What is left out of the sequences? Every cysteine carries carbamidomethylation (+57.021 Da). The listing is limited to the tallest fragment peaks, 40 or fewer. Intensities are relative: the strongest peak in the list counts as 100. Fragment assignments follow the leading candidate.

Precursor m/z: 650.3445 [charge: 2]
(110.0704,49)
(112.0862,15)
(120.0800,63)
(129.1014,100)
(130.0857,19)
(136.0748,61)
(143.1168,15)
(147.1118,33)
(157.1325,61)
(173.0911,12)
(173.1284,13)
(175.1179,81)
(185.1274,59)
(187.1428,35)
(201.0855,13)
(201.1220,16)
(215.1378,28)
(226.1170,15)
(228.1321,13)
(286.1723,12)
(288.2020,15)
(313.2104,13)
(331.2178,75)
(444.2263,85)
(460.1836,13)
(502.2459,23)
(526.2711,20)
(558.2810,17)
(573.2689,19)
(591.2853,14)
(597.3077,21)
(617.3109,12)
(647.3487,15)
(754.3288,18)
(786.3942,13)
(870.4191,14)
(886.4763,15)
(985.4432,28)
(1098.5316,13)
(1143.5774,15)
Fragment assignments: 175.1179 y1 | 331.2178 y2 | 444.2263 y7^2 | 558.2810 y9^2 | 185.1274 b2 | 573.2689 b5 | 526.2711 y4-NH3 | 597.3077 y5-NH3 | 870.4191 y7-NH3 | 985.4432 y8-NH3 | 1098.5316 y9-NH3 | 157.1325 a2 | 460.1836 DCLA internal | 112.0862 R-NH3 immonium
Candidate peptides:
#1 ALIDCLAPDRR (prob. 99%)
Modified residues: only the fixed ones | Formula: C54H94N18O17S | Mass error: -1.6 ppm | Explained intensity: 45% | Measured neutral mass: 1298.674 Da | Peptide ends: one end was not made by the enzyme

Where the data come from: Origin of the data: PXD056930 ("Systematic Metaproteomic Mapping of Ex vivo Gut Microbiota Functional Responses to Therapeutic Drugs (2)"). Experimental condition: organism: human gut metagenome; material: feces (ex vivo cultured gut microbiota). The proteins underwent trypsin digestion. These are HCD spectra acquired on Orbitrap Exploris 480.